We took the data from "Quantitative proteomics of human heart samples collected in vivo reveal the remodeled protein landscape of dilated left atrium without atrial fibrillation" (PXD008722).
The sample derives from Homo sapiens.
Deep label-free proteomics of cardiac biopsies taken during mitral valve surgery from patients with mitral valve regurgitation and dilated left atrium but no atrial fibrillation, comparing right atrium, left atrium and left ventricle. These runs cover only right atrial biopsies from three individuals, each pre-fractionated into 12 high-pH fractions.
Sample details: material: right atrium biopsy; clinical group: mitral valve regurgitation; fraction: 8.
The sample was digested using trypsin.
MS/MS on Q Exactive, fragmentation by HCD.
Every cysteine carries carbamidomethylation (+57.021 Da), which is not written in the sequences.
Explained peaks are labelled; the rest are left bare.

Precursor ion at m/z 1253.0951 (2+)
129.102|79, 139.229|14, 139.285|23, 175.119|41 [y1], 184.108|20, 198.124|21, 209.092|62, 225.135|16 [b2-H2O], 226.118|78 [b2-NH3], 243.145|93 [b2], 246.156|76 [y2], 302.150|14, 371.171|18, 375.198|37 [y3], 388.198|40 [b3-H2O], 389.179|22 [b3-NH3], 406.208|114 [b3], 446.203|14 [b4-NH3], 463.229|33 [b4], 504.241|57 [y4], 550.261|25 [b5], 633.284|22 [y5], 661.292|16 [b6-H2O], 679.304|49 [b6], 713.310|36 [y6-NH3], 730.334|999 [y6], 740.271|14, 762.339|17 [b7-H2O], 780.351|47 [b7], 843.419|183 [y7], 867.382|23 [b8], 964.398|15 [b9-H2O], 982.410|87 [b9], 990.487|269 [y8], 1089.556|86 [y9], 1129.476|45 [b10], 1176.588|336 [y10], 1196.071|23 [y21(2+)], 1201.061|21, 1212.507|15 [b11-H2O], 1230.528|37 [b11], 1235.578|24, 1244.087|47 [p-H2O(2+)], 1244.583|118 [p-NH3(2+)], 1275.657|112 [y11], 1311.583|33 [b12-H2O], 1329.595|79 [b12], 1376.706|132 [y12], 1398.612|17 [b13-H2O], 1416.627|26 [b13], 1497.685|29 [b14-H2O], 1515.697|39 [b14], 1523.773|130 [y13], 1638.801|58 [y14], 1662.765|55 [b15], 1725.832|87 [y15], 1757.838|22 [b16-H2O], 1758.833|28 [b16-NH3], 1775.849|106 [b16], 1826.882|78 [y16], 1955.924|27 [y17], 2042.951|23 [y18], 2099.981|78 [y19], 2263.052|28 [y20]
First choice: NKYGSETSDFTVSVFIPEEEAR
Match confidence: firm
PTMs: none | Elemental formula: C110H165N27O40 | Error: +2.0 ppm | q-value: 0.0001 | Order taken from the database: none